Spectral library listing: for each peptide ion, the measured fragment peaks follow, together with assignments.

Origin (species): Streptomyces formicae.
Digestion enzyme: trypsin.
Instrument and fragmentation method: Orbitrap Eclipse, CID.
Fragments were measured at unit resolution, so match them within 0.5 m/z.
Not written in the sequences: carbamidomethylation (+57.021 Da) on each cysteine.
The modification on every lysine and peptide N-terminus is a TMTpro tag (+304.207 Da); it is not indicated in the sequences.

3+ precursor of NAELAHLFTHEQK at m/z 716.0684
404.27=10
451.30=20 (y1)
456.82=6
470.73=18 (b6^2)
471.37=8
527.28=21 (b7^2)
527.80=17
547.25=9 (y6^2)
562.33=7 (y2-NH3)
579.45=23 (y2)
580.39=10 (y2+i)
588.42=10
600.79=17 (b8^2)
601.35=13
604.30=8 (y7^2)
614.34=14
637.38=6
642.37=26 (b9-H2O^2)
642.88=30
649.80=8
651.89=9
655.34=12
655.88=21
672.32=8 (y8^2)
684.46=100
688.45=12
689.20=6
690.14=9
695.70=19
698.26=8
701.73=7
704.24=12
704.68=10
707.34=11
708.40=21 (y3)
784.39=10 (b11^2)
785.03=45
795.34=8
803.47=15 (b5)
845.52=21 (y4)
846.49=11 (y4+i)
848.34=8
848.90=24 (b12^2)
878.31=10
878.77=11
940.35=8
946.50=15 (y5)
947.45=10 (y5+i)
984.97=8
985.49=9
993.48=18
993.97=37
994.45=22
994.98=24
995.49=34
995.98=23
996.48=24
996.98=19
997.52=8
1093.55=9 (y6)
1094.44=9
1200.70=7 (b8)
1275.67=13
1276.64=13
Estimated probability: 99%

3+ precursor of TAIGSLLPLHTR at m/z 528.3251
281.14=5
294.72=9
312.18=19 (y5^2)
314.71=4
323.18=10
333.17=5
358.67=9
363.27=4
367.66=5
368.72=9 (y6^2)
379.90=8
388.22=6
413.22=8 (y3)
415.21=45 (b6-H2O^2)
415.74=10
424.26=16 (b6^2)
424.82=4
451.34=16
452.41=7
454.79=5
456.24=6
461.72=20
467.74=7
471.79=5
477.34=4 (b2)
480.82=12 (b7^2)
489.98=4
491.08=4
492.21=4
492.77=16
493.31=58
500.38=11
502.02=4
510.28=22
511.20=5
519.27=7
522.36=10 (prec-H2O^3)
531.44=5
566.88=5
588.32=5
590.33=4 (b3)
623.33=100 (y5)
624.34=19 (y5+i)
636.40=8
645.35=8
654.39=4 (b10^2)
687.30=7
692.24=6
711.33=4
711.90=4
713.28=7
713.85=6
714.30=7
716.39=20 (b5-H2O)
717.46=4 (b5-H2O+i)
734.41=30 (b5)
736.48=11 (y6)
737.39=4 (y6+i)
774.47=5
775.47=11
824.52=9
847.51=26 (b6)
848.42=5 (b6+i)
960.58=11 (b7)
Estimated probability: 98%

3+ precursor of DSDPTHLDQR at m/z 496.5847
175.09=2 (y1)
286.14=3 (y2-NH3)
302.71=3
303.17=68 (y2)
304.15=7
334.69=11 (y5^2)
335.15=3
368.10=2
377.17=2
385.38=4
388.30=2
390.06=5
390.85=3
396.39=2
398.94=2
418.18=6 (y3)
420.28=10 (b1)
424.65=11 (y7-H2O^2)
425.12=5
433.70=84 (y7^2)
434.23=30
451.13=6
456.27=61
461.54=5
465.63=4
470.20=5
473.67=5
474.22=4
478.72=50
479.26=16 (a2 or b6^2)
479.82=5
481.92=5
487.66=53
488.29=7
505.62=4
514.74=17
531.26=8 (y4)
531.81=2
532.36=3
534.82=14 (y9^2)
535.35=6
535.90=7
564.30=10
565.30=3
577.68=4
578.23=5
584.35=3
593.30=100 (b8^2)
593.81=30
594.42=3
601.39=2
621.26=3
622.31=80 (b3)
623.28=14 (b3+i)
633.62=2
666.31=3
668.31=6 (y5)
669.39=3 (y5+i)
720.30=3
769.37=3 (y6)
776.36=2
808.38=4
818.43=2
820.34=6 (b5)
Estimated probability: 99%

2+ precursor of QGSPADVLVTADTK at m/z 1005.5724
433.20=21 (b1)
451.34=13 (y1)
490.34=10 (b2)
549.32=9 (a3)
552.34=79 (y2)
577.36=43 (b3)
578.18=7 (b3+i)
667.38=32 (y3)
691.19=14
692.21=10
738.43=33 (y4)
745.39=13 (b5)
821.42=6 (y5-H2O)
838.35=8
839.48=91 (y5)
840.40=15 (y5+i)
853.46=11
860.41=95 (b6)
861.39=11 (b6+i)
890.93=8
938.54=40 (y6)
959.51=40 (b7)
960.40=7 (b7+i)
973.49=9
974.41=7
983.49=8
987.48=16
987.89=6
996.53=6 (prec-H2O^2)
1051.60=36 (y7)
1072.60=58 (b8)
1073.61=9 (b8+i)
1150.65=71 (y8)
1151.71=14 (y8+i)
1171.60=91 (b9)
1172.54=22 (b9+i)
1254.65=11 (b10-H2O)
1265.66=16 (y9)
1272.62=29 (b10)
1300.65=7
1301.60=10
1318.58=10
1319.69=20 (y10-NH3)
1325.70=17 (b11-H2O)
1343.72=12 (b11)
1415.74=8 (y11-H2O)
1433.81=83 (y11)
1434.70=15 (y11+i)
1440.72=7 (b12-H2O)
1458.77=100 (b12)
1459.73=29 (b12+i)
1520.82=10 (y12)
1559.81=21 (b13)
1577.78=37 (y13)
1578.82=6 (y13+i)
1780.88=11
1848.92=22
1849.92=33
1850.88=17
1851.84=17
1852.95=32
1853.90=22
1854.91=32
1855.93=41
Estimated probability: 99%